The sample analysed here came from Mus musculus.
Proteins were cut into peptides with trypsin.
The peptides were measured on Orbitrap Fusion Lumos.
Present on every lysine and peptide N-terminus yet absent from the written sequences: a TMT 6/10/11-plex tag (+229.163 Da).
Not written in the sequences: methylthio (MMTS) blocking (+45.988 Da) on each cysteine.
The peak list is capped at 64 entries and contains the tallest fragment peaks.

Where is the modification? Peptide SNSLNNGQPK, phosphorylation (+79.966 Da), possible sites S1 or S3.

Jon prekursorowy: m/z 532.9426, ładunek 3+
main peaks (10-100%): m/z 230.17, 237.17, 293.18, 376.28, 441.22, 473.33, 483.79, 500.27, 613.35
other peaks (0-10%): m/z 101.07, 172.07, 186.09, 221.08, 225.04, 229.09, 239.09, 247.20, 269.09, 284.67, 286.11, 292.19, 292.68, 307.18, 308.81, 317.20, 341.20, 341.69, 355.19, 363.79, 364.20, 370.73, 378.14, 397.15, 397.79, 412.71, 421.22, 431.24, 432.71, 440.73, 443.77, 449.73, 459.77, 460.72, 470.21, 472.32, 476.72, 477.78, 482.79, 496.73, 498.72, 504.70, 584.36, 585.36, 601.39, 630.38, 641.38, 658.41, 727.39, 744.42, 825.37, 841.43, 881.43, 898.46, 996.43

On the basis of b1 at 317.20 and b2 at 431.24, the site that fits is S3, not S1. S3 is the site: SNS[Phospho]LNNGQPK.

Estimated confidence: almost certain, 99%
Assignments:
376.28 → y1
473.33 → y2
237.17 → y2++
601.39 → y3
658.41 → y4
317.20 → b1
431.24 → b2
825.37 → b5
996.43 → b7
584.36 → y3-NH3
292.68 → y3-NH3++
641.38 → y4-NH3
500.27 → b3-H3PO4
613.35 → b4-H3PO4
727.39 → b5-H3PO4
841.43 → b6-H3PO4
898.46 → b7-H3PO4
172.07 → int(NG)
186.09 → int(GQ)
229.09 → int(NN)
286.11 → int(NNG)
101.07 → Imm-Q
230.17 → whole tag